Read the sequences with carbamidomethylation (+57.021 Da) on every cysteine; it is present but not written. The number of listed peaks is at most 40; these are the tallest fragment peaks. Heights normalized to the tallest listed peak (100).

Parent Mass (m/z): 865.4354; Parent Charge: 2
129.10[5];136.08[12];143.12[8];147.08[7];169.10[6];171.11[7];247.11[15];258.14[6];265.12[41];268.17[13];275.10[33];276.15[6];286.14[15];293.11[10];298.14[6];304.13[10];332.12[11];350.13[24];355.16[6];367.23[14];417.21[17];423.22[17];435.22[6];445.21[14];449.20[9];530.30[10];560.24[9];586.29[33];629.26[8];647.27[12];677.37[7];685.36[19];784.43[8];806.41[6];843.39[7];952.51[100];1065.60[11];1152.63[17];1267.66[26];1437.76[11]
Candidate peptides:
1. EYGLDSLPAVVYFEK (99%)
Mods: none | Elemental formula: C82H120N16O25 | Monoisotopic mass: 1728.8611 Da | Error: -2.8 ppm | Bonds covered: 11 of 14 | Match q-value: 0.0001 | Taxon: Psylliodes chrysocephalus | Stretches of unproven order: E1-Y2, P8-A9, E14-K15
Matched peaks: 276.15 -> y2; 423.22 -> y3; 586.29 -> y4; 685.36 -> y5; 784.43 -> y6; 952.51 -> y8; 1065.60 -> y9; 1152.63 -> y10; 1267.66 -> y11; 1437.76 -> y13; 293.11 -> b2; 350.13 -> b3; 129.10 -> y1-H2O; 258.14 -> y2-H2O; 275.10 -> b2-H2O; 332.12 -> b3-H2O; 445.21 -> b4-H2O; 560.24 -> b5-H2O; 647.27 -> b6-H2O; 265.12 -> a2; 143.12 -> int GL-CO; 169.10 -> int PA; 171.11 -> int GL; 268.17 -> int PAV; 286.14 -> int GLD; 367.23 -> int PAVV; 449.20 -> int YGLD; 530.30 -> int PAVVY; 677.37 -> int PAVVYF; 136.08 -> imm(Y)

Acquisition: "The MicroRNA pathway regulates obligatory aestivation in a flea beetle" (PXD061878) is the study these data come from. The sample material stems from Psylliodes chrysocephalus. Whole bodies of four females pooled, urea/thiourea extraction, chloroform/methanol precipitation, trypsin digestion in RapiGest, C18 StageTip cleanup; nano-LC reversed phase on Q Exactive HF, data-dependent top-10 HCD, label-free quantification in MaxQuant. Sample conditions: material: whole body, adult females (pool of 4). Proteins were proteolysed with trypsin. Peptides were fragmented with HCD.